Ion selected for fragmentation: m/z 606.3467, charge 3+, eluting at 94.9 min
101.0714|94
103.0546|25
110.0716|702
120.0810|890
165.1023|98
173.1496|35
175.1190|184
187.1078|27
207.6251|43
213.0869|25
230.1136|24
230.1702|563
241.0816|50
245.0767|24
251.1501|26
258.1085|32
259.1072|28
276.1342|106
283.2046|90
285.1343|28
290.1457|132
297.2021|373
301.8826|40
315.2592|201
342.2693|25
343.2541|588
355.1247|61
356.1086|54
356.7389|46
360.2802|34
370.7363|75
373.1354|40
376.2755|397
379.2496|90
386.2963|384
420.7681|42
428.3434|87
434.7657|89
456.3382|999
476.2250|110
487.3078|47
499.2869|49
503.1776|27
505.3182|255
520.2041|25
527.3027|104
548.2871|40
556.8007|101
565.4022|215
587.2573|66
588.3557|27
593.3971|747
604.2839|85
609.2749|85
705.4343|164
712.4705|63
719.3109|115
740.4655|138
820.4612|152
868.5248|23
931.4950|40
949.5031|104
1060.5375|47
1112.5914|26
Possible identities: {"[+229.1629]-LLHFQEDVTEK[+229.1629]": "high"}
Chemical formula: C77[13C]8H135N17[15N]2O24; Monoisotopic mass: 1816.0136 Da; Precursor error: +2.5 ppm; Matched intensity: 79%; Backbone bonds with an ion: 9 of 10; Species: Mus musculus; Order taken from the database: V8-T9
Ion assignments: 456.3382 = b2; 120.0810 = imm F; 593.3971 = b3; 110.0716 = imm H; 343.2541 = b1; 230.1702 = cleaved tag; 376.2755 = y1; 297.2021 = b3^2; 505.3182 = y2; 565.4022 = a3; 315.2592 = a1; 705.4343 = y4; 820.4612 = y5; 740.4655 = b4; 276.1342 = internal FQ; 949.5031 = y6; 556.8007 = b7^2; 101.0714 = imm Q; 434.7657 = b5^2; 428.3434 = a2; 370.7363 = b4^2; 712.4705 = a4; 355.1247 = internal QED-H2O; 499.2869 = b6^2; 1060.5375 = y7-NH3; 487.3078 = y2-H2O; 931.4950 = y6-H2O; 373.1354 = internal QED; 548.2871 = b7-NH3^2; 258.1085 = internal QE; 285.1343 = internal HF; 588.3557 = y3-H2O; 1112.5914 = b7; 251.1501 = internal LH; 520.2041 = internal FQED; 230.1136 = internal QE-CO; 245.0767 = internal ED; 868.5248 = b5

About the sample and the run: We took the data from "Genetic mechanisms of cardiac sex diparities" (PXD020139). Organism: Mus musculus. Recorded for this sample: material: heart; mixed conditions: sexes and strains or genotypes in one TMT set; fraction: 3. Proteins were proteolysed with trypsin. Fragmentation: HCD; instrument: Q Exactive HF.